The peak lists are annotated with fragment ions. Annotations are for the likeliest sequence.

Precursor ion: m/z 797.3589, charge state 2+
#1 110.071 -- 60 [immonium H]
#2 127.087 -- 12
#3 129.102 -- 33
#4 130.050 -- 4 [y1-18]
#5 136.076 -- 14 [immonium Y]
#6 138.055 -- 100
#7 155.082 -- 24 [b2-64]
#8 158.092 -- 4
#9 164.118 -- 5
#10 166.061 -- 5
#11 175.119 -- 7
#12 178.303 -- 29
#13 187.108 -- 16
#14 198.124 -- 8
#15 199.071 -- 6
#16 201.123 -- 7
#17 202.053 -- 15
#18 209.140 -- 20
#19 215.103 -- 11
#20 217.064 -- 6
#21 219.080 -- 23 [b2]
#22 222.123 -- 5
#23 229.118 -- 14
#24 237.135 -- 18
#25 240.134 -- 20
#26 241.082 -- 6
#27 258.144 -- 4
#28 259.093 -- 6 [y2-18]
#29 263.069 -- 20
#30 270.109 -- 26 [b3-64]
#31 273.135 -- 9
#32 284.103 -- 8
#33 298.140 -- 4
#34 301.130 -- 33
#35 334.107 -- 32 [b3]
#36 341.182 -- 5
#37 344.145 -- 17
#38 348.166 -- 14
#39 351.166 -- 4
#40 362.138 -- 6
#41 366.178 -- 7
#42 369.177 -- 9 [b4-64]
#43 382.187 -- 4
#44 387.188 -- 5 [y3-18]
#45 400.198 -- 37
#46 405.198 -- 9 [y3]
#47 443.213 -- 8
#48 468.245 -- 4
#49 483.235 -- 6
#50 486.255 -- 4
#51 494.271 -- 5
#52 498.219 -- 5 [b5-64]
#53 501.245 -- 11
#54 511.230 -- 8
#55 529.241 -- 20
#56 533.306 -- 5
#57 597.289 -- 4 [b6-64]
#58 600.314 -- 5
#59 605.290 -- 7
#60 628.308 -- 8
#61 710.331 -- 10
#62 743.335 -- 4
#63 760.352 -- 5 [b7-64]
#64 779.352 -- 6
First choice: AM[Oxidation]DVEVYHVEKEE (confidence 90%)
PTMs: oxidation on M2
Explained intensity: 26%
Backbone bonds with an ion: 3 of 12
Measured neutral mass: 1592.703 Da
Residues the ladder does not order: A1-M2, V4-E10, K11-E13

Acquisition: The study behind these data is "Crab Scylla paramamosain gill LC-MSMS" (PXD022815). Sampled organism(s): Scylla paramamosain. Peptides were generated by digestion with trypsin. The mass spectrometer used was Orbitrap Fusion Lumos, with HCD as the fragmentation method.